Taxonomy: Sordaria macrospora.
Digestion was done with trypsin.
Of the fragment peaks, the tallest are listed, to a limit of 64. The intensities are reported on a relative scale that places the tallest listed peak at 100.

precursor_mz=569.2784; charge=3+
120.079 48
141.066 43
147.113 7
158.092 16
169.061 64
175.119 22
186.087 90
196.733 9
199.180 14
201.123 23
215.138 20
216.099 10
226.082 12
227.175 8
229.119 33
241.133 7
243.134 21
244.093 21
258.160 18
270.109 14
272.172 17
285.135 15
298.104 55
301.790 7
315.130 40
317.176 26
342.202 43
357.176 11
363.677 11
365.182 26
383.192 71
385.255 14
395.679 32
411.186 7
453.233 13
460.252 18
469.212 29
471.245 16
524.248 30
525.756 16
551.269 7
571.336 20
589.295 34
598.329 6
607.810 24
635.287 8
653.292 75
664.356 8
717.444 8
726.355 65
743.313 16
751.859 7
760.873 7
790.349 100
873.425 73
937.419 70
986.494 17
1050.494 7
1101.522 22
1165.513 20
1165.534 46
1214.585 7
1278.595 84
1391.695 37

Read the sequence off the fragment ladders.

Precursor neutral mass is 1704.813 Da (m/z 569.2784, charge state 3+).

y-ion series, C-terminus onward, starting at 19.018 (water plus a proton):
y1 175.119: +156.101 = R
y 524.248: +349.129 = a mass that would fit W + Y
y 653.292: +129.044 = E
y 790.349: +137.057 = H
y 937.419: +147.070 = F
y 1050.494: +113.075 = L/I
y 1165.534: +115.040 = D
y 1391.695: +226.161 = maybe L/I + L/I
Subtract the last y ion from the whole peptide (MH+): 314.13 = a mass that would fit Q + W

b series read N-terminus first; origin at a proton (1.007):
b2 186.087: +185.080 = a mass that would fit A + N, or G + Q
b3 315.130: +129.043 = E

Partial sequence: <gap 185.080>E<gap 226.161>DLFHE<gap 349.129>R. Read L as L or I.

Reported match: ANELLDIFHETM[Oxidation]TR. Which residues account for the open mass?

AN weighs 185.080, for the gap of 185.080.
LL weighs 226.168, for the gap of 226.161.
TM[Oxidation]T weighs 349.131, for the gap of 349.129.
Calculated mass 1704.814 Da; observed 1704.813 Da.

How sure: 99%
Assignments:
mz,ion
120.08,imm. F
158.09,a2
169.06,b2-NH3
175.12,y1
186.09,b2
199.18,int. LL-CO
201.12,int. LD-CO
215.14,int. EL-CO
216.10,int. NE-CO
226.08,int. NE-H2O
227.18,int. LL
229.12,int. LD
243.13,int. EL
244.09,int. NE
285.14,int. FH
298.10,b3-NH3
315.13,b3
342.20,int. LLD
357.18,int. NEL
363.68,y6-CH4SO²⁺
395.68,y6²⁺
411.19,b4-NH3
460.25,y4-CH4SO
469.21,y7²⁺
471.25,int. ELLD
524.25,y4
525.76,y8²⁺
589.30,y5-CH4SO
635.29,y5-H2O
653.29,y5
726.36,y6-CH4SO
751.86,y12-H2O²⁺
760.87,y12²⁺
790.35,y6
873.43,y7-CH4SO
937.42,y7
1050.49,y8
1165.53,y9
1391.70,y11